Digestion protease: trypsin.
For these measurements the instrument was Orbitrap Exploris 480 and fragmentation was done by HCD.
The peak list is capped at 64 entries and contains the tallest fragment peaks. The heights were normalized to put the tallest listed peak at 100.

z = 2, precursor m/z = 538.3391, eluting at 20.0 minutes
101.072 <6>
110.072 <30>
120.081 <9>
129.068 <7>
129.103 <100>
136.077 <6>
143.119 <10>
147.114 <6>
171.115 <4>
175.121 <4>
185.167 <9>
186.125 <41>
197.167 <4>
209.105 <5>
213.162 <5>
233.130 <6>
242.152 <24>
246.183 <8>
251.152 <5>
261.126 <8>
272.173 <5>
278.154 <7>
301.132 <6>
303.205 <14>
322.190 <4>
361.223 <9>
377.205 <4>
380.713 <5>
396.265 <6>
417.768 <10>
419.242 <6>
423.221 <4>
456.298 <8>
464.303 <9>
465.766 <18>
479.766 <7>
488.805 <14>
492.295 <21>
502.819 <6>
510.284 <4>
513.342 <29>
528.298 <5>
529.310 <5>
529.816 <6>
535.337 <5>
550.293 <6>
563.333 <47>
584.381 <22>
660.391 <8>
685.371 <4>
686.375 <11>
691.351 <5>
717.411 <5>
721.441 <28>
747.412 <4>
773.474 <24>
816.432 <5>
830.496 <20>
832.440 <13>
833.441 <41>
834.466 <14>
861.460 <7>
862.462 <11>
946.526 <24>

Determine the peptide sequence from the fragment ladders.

With a charge of 2+, the precursor at m/z 538.3391 amounts to 1074.664 Da as a neutral molecule.

Here is the y series, read from the C-terminus and starting from water plus a proton (19.018):
y2 246.183: +227.165 = maybe K + V; order not shown
y3 303.205: +57.022 = G
y5 513.342: +210.137 = maybe L/I + P; order not shown
y6 584.381: +71.039 = A
y7 721.441: +137.060 = H
Intact peptide (MH+) less the final y ion: 354.23 = residues left unassigned

From the N-terminus, the b series, with one proton (1.007) as its origin:
b? 129.068: +128.061 = maybe Q, or A + G; order not shown
b? 242.152: +113.084 = L/I
b? 492.295: +250.143 = maybe H + L/I; order not shown
b? 563.333: +71.038 = A
b? 660.391: +97.058 = P
b? 773.474: +113.083 = L/I
b? 830.496: +57.022 = G
Subtracting water and the last b ion from MH+: 227.16 = maybe K + V; order not shown

Across the two ladders, b 242.152 to the complement of y 721.441: 113.09 = L/I

That gives {128.061}LLHAPLG{227.165}; these steps do not settle the rest. Any L could be I.

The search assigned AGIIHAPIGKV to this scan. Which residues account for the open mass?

AG accounts for the 128.061 gap (calc. 128.059).
KV accounts for the 227.165 gap (calc. 227.163).
The whole peptide comes to 1074.655 Da, against 1074.664 measured.

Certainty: firm
Fragment ions:
- a2, 101.072
- immonium H, 110.072
- b2, 129.068
- b3, 242.152
- y2, 246.183
- y3, 303.205
- IHA internal, 322.190
- y7²⁺, 361.223
- PIGK internal, 396.265
- y8²⁺, 417.768
- IHAP internal, 419.242
- a5, 464.303
- b5, 492.295
- y10²⁺, 502.819
- y5, 513.342
- a6, 535.337
- b6, 563.333
- y6, 584.381
- b7, 660.391
- y7, 721.441
- b8, 773.474
- b9, 830.496